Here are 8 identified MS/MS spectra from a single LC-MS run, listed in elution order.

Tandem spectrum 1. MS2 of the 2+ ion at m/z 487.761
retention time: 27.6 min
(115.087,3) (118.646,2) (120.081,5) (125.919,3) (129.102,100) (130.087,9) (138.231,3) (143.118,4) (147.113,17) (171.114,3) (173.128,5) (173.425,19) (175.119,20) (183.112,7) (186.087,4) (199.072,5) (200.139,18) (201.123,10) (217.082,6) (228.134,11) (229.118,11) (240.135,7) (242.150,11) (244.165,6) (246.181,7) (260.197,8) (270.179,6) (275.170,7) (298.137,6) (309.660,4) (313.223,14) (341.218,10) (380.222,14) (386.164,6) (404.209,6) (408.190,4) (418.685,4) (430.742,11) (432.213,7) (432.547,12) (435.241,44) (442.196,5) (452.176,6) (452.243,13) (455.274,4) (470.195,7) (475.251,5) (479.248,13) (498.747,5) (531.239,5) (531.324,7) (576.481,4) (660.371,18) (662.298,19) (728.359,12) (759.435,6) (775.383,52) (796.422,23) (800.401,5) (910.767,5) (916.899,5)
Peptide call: KAIEEQEK
Confidence: good
Not ruled out: AKIEEQEK [speculative]
The order of two neighbouring residues is in doubt.
PTMs: none; Backbone bonds with an ion: 4 of 7; Neutral mass: 973.507 Da
Peak labels for the first candidate: 129.102 is y1-H2O; 130.087 is y1-NH3; 147.113 is y1; 183.112 is b2-NH3; 200.139 is b2; 313.223 is b3; 404.209 is y3; 479.248 is parent-NH3^2+; 662.298 is y5; 775.383 is y6

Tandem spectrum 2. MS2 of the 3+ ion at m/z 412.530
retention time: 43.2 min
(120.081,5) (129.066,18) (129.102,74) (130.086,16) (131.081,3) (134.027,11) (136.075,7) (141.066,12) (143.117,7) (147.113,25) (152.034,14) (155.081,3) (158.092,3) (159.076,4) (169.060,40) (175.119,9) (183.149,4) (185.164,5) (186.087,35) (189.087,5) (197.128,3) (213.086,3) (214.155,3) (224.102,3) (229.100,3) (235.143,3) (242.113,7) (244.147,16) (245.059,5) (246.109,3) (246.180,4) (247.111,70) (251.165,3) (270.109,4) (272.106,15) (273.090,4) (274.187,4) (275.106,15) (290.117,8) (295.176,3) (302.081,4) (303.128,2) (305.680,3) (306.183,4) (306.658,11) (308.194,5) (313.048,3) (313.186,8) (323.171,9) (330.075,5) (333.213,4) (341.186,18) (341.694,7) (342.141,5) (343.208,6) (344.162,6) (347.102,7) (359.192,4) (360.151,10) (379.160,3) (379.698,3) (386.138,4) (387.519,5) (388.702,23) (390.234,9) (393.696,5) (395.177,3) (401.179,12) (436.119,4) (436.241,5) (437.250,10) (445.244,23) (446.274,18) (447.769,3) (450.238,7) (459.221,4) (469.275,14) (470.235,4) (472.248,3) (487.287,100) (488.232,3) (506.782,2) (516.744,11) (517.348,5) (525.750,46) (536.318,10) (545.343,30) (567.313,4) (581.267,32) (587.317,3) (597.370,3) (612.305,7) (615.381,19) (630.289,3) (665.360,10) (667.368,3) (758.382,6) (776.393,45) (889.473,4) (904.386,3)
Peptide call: GQC[+58.0055]LC[+58.0055]KPGSVK
Confidence: good
Neutral mass: 1234.568 Da
Peak labels: 129.102 is y1-H2O; 130.086 is y1-NH3; 147.113 is y1; 155.081 is int. PG; 158.092 is a2; 169.060 is b2-NH3; 186.087 is b2; 224.102 is int. PGS-H2O; 235.143 is y5-H2O^2+; 242.113 is int. PGS; 244.147 is y5^2+; 246.180 is y2; 247.111 is int. C[+58.0055]L-CO; 275.106 is int. C[+58.0055]L; 290.117 is int. C[+58.0055]K; 308.194 is y6^2+; 330.075 is b3-NH3; 333.213 is y3; 347.102 is b3; 379.698 is y7-H2O^2+; 388.702 is y7^2+; 390.234 is y4; 436.119 is int. C[+58.0055]LC[+58.0055]; 436.241 is y8-H2O^2+; 445.244 is y8^2+; 469.275 is y5-H2O; 487.287 is y5; 516.744 is y9-H2O^2+; 525.750 is y9^2+; 581.267 is y10-NH3^2+; 597.370 is y6-H2O; 615.381 is y6; 758.382 is y7-H2O; 776.393 is y7; 889.473 is y8

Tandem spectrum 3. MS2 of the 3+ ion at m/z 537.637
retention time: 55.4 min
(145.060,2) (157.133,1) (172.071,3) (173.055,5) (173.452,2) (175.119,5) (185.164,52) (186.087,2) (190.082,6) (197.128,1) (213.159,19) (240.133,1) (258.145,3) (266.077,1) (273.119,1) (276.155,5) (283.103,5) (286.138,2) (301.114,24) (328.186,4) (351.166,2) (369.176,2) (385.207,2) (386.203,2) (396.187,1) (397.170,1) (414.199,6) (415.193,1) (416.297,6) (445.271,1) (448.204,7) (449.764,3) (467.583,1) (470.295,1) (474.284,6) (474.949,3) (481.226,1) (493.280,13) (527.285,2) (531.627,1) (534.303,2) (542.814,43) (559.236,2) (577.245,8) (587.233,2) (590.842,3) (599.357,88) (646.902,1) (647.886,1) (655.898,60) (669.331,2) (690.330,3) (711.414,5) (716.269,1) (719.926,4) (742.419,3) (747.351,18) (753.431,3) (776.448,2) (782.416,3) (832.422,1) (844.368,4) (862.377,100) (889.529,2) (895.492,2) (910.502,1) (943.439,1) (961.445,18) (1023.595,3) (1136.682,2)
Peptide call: DGQIIVSRPNDLKR
Confidence: firm
PTMs: none; Backbone bonds with an ion: 9 of 13; Neutral mass: 1609.889 Da
Peak labels: 145.060 is a2; 173.055 is b2; 175.119 is y1; 186.087 is int. GQ; 273.119 is a3; 283.103 is b3-H2O; 301.114 is b3; 386.203 is a4; 396.187 is b4-H2O; 397.170 is b4-NH3; 414.199 is b4; 416.297 is y3; 449.764 is y7^2+; 493.280 is y8^2+; 527.285 is b5; 534.303 is y9-NH3^2+; 542.814 is y9^2+; 590.842 is y10-NH3^2+; 599.357 is y10^2+; 655.898 is y11^2+; 711.414 is y12-NH3^2+; 719.926 is y12^2+; 742.419 is y6
Likely also present: IVDGLEGDEK/2 at m/z 537.77, with 213.159 is b2; 276.155 is y2; 328.186 is b3; 385.207 is b4; 448.204 is y4; 577.245 is y5; 690.330 is y6; 747.351 is y7; 862.377 is y8; 961.445 is y9

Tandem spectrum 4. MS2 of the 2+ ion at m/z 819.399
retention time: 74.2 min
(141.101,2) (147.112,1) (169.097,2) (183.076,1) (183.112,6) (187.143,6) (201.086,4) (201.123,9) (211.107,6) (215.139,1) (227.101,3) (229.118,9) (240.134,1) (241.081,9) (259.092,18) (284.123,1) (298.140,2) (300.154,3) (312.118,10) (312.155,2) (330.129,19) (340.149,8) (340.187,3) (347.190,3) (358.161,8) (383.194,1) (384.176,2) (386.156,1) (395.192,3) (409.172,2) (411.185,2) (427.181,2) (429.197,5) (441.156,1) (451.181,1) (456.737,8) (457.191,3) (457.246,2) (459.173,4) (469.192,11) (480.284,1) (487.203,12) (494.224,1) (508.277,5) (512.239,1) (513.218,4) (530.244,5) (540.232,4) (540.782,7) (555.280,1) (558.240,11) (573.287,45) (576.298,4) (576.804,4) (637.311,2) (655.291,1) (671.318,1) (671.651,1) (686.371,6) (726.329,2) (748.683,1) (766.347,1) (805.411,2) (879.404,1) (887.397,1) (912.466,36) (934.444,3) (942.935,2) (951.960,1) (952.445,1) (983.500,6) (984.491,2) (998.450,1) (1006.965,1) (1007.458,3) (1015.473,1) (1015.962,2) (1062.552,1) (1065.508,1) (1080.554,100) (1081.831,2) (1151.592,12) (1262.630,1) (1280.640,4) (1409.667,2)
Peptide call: EVEEAPAPEIPEAEK
Confidence: firm
PTMs: none; Backbone bonds with an ion: 10 of 14; Neutral mass: 1636.783 Da
Peak labels: 141.101 is int. AP-CO; 147.112 is y1; 169.097 is int. AP; 183.076 is int. EA-H2O; 201.086 is int. EA; 201.123 is a2; 211.107 is b2-H2O; 227.101 is int. PE; 229.118 is b2; 240.134 is int. APA; 241.081 is int. EE-H2O; 259.092 is int. EE; 298.140 is int. EAP; 312.118 is int. EEA-H2O; 330.129 is int. EEA; 340.149 is b3-H2O; 340.187 is int. PEI; 347.190 is y3; 358.161 is b3; 395.192 is int. PAPE; 427.181 is int. EEAP; 429.197 is int. VEEA; 456.737 is y8^2+; 469.192 is b4-H2O; 487.203 is b4; 508.277 is int. PAPEI; 530.244 is a5; 540.232 is b5-H2O; 540.782 is y10^2+; 555.280 is y5-H2O; 558.240 is b5; 573.287 is y5; 576.298 is y11^2+; 576.804 is y11^2+ iso1; 655.291 is b6; 686.371 is y6; 726.329 is b7; 912.466 is y8; 983.500 is y9; 1062.552 is y10-H2O; 1065.508 is b10; 1080.554 is y10; 1151.592 is y11; 1262.630 is y12-H2O; 1280.640 is y12; 1409.667 is y13

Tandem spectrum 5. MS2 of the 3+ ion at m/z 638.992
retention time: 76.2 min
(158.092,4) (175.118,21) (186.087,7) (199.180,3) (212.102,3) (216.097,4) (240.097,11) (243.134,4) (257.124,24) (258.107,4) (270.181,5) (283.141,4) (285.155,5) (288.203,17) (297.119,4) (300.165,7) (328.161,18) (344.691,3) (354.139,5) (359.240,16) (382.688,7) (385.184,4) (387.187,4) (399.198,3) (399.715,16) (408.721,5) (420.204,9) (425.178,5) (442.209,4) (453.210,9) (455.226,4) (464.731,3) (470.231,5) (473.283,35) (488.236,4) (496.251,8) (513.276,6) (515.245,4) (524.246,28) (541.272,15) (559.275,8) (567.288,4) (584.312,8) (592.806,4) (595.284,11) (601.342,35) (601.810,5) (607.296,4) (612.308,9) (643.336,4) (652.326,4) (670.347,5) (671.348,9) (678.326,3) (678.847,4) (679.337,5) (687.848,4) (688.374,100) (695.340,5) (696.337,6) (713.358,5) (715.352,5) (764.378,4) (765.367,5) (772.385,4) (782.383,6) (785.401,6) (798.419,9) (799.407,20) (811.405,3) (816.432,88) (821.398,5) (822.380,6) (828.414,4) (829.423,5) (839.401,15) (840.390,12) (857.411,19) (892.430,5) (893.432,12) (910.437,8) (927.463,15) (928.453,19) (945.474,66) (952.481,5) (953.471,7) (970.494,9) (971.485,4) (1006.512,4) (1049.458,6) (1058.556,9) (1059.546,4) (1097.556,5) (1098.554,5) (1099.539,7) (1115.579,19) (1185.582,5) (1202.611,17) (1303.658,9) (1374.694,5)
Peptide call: AANAGGVATSGLEQSQNALR
Confidence: firm
PTMs: none; Backbone bonds with an ion: 17 of 19; Neutral mass: 1913.954 Da
Peak labels: 158.092 is y1-NH3; 175.118 is y1; 186.087 is int. AN; 216.097 is int. QS; 240.097 is b3-NH3; 243.134 is int. LE; 257.124 is b3; 258.107 is int. EQ; 285.155 is int. AGGV; 288.203 is y2; 300.165 is a4; 328.161 is b4; 344.691 is y6^2+; 359.240 is y3; 385.184 is b5; 387.187 is int. SGLE; 399.715 is y7-H2O^2+; 408.721 is y7^2+; 425.178 is b6-NH3; 442.209 is b6; 464.731 is y8-NH3^2+; 473.283 is y4; 513.276 is a7; 524.246 is b7-NH3; 541.272 is b7; 584.312 is y5-NH3; 592.806 is y11-H2O^2+; 595.284 is b8-NH3; 601.342 is y5; 601.810 is y11^2+; 612.308 is b8; 652.326 is y12^2+; 671.348 is y6-NH3; 678.847 is y13-H2O^2+; 679.337 is y13-NH3^2+; 687.848 is y13^2+; 688.374 is y6; 695.340 is b9-H2O; 696.337 is b9-NH3; 713.358 is b9; 782.383 is b10-H2O; 785.401 is y16-H2O^2+; 798.419 is y7-H2O; 799.407 is y7-NH3; 816.432 is y7; 839.401 is b11-H2O; 840.390 is b11-NH3; 857.411 is b11; 927.463 is y8-H2O; 928.453 is y8-NH3; 945.474 is y8; 952.481 is b12-H2O; 953.471 is b12-NH3; 970.494 is b12; 1058.556 is y9; 1098.554 is y10-NH3; 1099.539 is b13; 1115.579 is y10; 1185.582 is y11-NH3; 1202.611 is y11; 1303.658 is y12; 1374.694 is y13

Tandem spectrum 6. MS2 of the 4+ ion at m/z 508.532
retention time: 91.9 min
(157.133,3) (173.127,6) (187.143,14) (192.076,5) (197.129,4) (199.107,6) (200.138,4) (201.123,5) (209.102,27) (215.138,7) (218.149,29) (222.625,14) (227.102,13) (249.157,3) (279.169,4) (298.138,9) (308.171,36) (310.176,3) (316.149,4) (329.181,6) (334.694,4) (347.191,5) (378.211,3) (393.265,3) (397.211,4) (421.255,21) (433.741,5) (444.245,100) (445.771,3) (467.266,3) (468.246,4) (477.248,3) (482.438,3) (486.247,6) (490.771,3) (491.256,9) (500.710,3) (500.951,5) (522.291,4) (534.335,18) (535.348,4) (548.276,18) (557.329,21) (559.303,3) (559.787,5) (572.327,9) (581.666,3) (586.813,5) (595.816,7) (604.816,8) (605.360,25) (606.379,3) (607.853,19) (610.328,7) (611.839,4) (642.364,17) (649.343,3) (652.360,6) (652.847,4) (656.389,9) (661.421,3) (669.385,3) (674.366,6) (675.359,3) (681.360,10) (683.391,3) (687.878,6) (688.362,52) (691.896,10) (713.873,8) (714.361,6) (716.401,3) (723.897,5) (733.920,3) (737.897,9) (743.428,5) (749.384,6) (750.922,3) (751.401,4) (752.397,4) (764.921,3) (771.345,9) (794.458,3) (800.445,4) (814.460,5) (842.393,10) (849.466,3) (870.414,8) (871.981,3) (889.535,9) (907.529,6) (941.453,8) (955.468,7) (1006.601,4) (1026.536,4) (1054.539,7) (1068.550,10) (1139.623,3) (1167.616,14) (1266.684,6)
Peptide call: AHVILAGARPIDC[+58.0055]VIPEAK
Confidence: good
Neutral mass: 2030.099 Da
Peak labels: 199.107 is int. PE-CO; 200.138 is y2-H2O; 201.123 is y2-NH3; 209.102 is b2; 218.149 is y2; 222.625 is y4^2+; 227.102 is int. PE; 279.169 is y5^2+; 298.138 is int. PEA; 308.171 is b3; 329.181 is y3-H2O; 347.191 is y3; 421.255 is b4; 444.245 is y4; 490.771 is y18^4+; 534.335 is b5; 557.329 is y5; 607.853 is b12^2+; 656.389 is y6; 688.362 is b13^2+; 713.873 is y13^2+; 737.897 is b14^2+; 749.384 is y14^2+; 889.535 is b9

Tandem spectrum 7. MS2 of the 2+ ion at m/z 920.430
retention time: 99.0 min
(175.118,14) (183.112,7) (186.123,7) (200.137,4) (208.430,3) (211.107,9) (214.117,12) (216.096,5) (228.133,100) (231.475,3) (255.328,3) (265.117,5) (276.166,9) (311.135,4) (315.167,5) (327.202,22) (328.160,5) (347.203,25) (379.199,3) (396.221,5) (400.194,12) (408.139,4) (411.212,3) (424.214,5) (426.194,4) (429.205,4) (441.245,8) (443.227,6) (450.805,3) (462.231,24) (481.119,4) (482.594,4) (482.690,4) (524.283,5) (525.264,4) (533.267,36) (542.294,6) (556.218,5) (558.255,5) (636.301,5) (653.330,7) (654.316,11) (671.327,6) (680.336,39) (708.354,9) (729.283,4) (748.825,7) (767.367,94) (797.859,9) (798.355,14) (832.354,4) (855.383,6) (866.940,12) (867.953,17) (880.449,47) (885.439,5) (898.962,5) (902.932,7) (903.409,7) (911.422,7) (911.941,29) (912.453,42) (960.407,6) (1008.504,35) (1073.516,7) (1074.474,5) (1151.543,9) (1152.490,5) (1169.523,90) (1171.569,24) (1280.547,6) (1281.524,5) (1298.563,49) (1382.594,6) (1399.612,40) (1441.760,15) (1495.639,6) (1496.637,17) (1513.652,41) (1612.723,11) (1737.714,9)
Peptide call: INVNTEC[+58.0055]QLSFADATR
Confidence: good
Neutral mass: 1838.845 Da
Peak labels: 175.118 is y1; 186.123 is int. NV-CO; 200.137 is a2; 211.107 is b2-NH3; 214.117 is int. NV; 216.096 is int. NT; 228.133 is b2; 276.166 is y2; 315.167 is int. VNT; 327.202 is b3; 328.160 is int. NVN; 347.203 is y3; 424.214 is b4-NH3; 429.205 is int. NVNT; 441.245 is b4; 462.231 is y4; 524.283 is b5-H2O; 525.264 is b5-NH3; 533.267 is y5; 542.294 is b5; 653.330 is b6-H2O; 671.327 is b6; 680.336 is y6; 748.825 is y13-NH3^2+; 767.367 is y7; 797.859 is y14-H2O^2+; 798.355 is y14-NH3^2+; 832.354 is b7; 880.449 is y8; 911.422 is parent-H2O^2+; 960.407 is b8; 1008.504 is y9; 1152.490 is y10-NH3; 1169.523 is y10; 1280.547 is y11-H2O; 1298.563 is y11; 1382.594 is y12-NH3; 1399.612 is y12; 1495.639 is y13-H2O; 1496.637 is y13-NH3; 1513.652 is y13; 1612.723 is y14

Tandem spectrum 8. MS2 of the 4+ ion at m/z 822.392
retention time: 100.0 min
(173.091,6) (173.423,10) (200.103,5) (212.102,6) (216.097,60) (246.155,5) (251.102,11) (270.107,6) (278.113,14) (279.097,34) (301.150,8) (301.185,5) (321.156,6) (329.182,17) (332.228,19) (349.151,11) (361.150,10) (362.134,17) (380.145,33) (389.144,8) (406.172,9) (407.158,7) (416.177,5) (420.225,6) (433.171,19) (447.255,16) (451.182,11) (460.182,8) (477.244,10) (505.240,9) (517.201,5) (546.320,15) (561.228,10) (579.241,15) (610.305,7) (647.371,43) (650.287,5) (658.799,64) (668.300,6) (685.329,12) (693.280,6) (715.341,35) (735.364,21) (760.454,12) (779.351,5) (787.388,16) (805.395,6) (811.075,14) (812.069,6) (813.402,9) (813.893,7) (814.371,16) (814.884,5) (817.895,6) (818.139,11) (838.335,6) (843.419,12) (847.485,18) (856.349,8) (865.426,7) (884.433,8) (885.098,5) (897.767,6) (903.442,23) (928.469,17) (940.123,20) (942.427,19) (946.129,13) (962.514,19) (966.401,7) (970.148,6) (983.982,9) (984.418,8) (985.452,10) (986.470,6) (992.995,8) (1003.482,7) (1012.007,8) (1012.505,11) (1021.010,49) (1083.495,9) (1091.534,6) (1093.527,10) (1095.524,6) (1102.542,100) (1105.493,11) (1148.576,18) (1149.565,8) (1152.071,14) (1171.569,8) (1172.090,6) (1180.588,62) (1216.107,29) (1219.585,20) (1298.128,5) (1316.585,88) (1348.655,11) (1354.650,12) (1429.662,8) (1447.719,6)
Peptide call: YDTAQGGYAGVYGQGLHTVEAGEDSITVDGKK
Confidence: firm
PTMs: none; Backbone bonds with an ion: 24 of 31; Neutral mass: 3285.539 Da
Peak labels: 173.091 is int. TA; 200.103 is int. AQ; 251.102 is a2; 278.113 is int. GGY; 279.097 is b2; 301.150 is int. TAQ; 332.228 is y3; 349.151 is int. YGQ; 362.134 is b3-H2O; 380.145 is b3; 406.172 is int. QGGY; 416.177 is int. DTAQ; 433.171 is b4-H2O; 447.255 is y4; 451.182 is b4; 546.320 is y5; 561.228 is b5-H2O; 579.241 is b5; 610.305 is y12^2+; 647.371 is y6; 693.280 is b7; 735.364 is y21^3+; 760.454 is y7; 787.388 is y23^3+; 811.075 is y24^3+; 817.895 is parent-H2O^4+; 818.139 is parent-NH3^4+; 838.335 is b8-H2O; 843.419 is y16^2+; 847.485 is y8; 856.349 is b8; 865.426 is y25^3+; 884.433 is y26^3+; 903.442 is y27^3+; 928.469 is y18^2+; 946.129 is y28^3+; 962.514 is y9; 966.401 is b10-H2O; 983.982 is y19-NH3^2+; 1003.482 is y30^3+; 1012.007 is y20-H2O^2+; 1012.505 is y20-NH3^2+; 1021.010 is y20^2+; 1093.527 is y21-H2O^2+; 1102.542 is y21^2+; 1148.576 is y11; 1152.071 is y22^2+; 1171.569 is y23-H2O^2+; 1180.588 is y23^2+; 1216.107 is y24^2+; 1348.655 is y13; 1354.650 is y27^2+; 1447.719 is y14

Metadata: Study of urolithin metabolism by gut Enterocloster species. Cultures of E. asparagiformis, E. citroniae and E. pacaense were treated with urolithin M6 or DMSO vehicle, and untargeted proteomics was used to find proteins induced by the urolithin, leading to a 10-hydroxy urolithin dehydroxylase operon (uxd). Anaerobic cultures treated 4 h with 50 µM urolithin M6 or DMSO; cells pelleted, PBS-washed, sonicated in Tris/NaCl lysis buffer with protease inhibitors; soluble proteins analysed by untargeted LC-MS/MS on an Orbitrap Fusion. Experimental condition: material: cell lysate; treatment: vehicle (DMSO); time: 4 h. Digested with trypsin. Note that the instrument was Orbitrap Fusion.